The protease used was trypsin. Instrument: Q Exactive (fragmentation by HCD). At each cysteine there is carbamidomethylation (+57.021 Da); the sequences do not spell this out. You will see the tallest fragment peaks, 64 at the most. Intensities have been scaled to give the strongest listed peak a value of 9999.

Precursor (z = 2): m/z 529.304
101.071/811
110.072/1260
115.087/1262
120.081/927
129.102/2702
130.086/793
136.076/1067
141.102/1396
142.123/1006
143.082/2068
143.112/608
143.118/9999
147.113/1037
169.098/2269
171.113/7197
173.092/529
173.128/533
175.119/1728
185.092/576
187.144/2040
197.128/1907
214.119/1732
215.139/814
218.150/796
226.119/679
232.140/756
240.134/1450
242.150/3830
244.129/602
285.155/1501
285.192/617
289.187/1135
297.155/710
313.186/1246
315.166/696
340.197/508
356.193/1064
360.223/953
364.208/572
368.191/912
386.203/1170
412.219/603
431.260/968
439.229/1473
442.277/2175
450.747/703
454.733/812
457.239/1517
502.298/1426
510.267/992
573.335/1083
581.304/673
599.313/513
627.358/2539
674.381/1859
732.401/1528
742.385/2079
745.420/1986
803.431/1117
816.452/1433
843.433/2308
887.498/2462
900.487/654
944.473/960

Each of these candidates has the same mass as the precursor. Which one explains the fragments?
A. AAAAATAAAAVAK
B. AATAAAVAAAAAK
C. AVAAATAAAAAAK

Which one? C, AVAAATAAAAAAK.

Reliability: almost certain
Assigned peaks: y1 = 147.113 | y2 = 218.150 | y3 = 289.187 | y4 = 360.223 | y5 = 431.260 | y6 = 502.298 | y7 = 573.335 | y8 = 674.381 | y9 = 745.420 | y10 = 816.452 | y11 = 887.498 | b2 = 171.113 | b3 = 242.150 | b4 = 313.186 | y1-H2O = 129.102 | y1-NH3 = 130.086 | y9-H2O 2+ = 364.208 | a2 = 143.118 | a4 = 285.192 | AA-CO internal = 115.087 | AA internal = 143.082 | AT internal = 173.092 | AAA internal = 214.119 | AAT-H2O internal = 226.119 | AAT internal = 244.129 | AAAA internal = 285.155 | AAAT internal = 315.166